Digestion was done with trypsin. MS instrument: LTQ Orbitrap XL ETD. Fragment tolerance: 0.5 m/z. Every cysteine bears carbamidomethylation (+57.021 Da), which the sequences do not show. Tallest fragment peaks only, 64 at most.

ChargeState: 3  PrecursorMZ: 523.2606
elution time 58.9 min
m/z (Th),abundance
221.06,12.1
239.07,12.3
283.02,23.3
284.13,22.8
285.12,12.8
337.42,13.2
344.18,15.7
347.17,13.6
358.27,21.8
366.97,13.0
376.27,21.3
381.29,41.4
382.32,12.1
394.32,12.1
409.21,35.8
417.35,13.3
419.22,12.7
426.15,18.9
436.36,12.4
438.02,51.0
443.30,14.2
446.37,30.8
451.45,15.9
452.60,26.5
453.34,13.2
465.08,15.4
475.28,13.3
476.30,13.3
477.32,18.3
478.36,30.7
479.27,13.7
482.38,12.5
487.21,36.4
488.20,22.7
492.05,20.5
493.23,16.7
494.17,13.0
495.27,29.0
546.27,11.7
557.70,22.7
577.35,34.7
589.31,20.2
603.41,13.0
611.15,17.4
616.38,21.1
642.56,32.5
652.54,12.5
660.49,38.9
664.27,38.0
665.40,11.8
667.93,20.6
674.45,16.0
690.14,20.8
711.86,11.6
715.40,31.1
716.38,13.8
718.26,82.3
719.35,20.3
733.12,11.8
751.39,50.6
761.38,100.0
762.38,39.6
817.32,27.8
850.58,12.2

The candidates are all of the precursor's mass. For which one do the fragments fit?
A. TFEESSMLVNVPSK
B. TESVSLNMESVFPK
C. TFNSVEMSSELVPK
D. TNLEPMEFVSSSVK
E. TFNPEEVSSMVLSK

E, which is TFNPEEVSSMVLSK. Matched fragment ions of the b and y series: 2 for A, 4 for B, 2 for C, 0 for D and 13 for E.

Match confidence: almost certain
Peak annotations:
mz,ion
347.17,y3
446.37,y4
577.35,y5
664.27,y6
751.39,y7
376.27,y7++
603.41,y11++
660.49,y12++
589.31,b5
718.26,b6
817.32,b7
409.21,b7++
452.60,b8++
667.93,b12++
487.21,b9-H2O++
221.06,a2
665.40,y6 13C
719.35,b6 13C